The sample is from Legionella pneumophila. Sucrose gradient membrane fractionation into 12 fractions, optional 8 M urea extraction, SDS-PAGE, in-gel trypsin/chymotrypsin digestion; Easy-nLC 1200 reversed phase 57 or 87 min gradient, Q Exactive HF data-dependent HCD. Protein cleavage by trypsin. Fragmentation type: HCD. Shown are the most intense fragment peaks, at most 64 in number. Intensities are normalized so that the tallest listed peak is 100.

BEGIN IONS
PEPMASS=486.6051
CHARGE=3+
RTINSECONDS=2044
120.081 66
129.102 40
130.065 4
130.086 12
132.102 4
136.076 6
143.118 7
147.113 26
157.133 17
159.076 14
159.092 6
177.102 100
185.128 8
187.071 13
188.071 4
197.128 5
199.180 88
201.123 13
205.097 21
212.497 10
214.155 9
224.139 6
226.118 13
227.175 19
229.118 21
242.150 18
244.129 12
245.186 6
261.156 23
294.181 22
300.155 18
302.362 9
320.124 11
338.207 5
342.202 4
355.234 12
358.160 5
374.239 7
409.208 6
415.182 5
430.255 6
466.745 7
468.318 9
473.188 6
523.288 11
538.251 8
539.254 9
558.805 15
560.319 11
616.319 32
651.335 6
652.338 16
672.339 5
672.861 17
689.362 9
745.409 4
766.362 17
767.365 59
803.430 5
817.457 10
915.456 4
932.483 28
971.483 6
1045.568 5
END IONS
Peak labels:
y1: 147.11
y2: 261.16
y3: 374.24
y4: 560.32
y5: 689.36
y6: 817.46
y7: 932.48
y7²⁺: 466.75
y8: 1045.57
y8²⁺: 523.29
y9²⁺: 558.81
y10²⁺: 616.32
y11²⁺: 672.86
b2: 227.18
b3: 342.20
y1-H2O: 129.10
y1-NH3: 130.09
y2-NH3: 244.13
y5-NH3: 672.34
y7-NH3: 915.46
a2: 199.18
int. LDA: 300.16
int. DAID: 415.18
W immonium: 159.09
Possible sequences:
1) LLDAIDKEWLNK | 99%
Mods: none
Elemental formula: C67H108N16O20
Calculated mass: 1456.7926 Da
Matched intensity: 41%
Bond coverage: 11 of 11
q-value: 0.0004
Precursor neutral mass: 1456.793 Da
Stretches of unproven order: none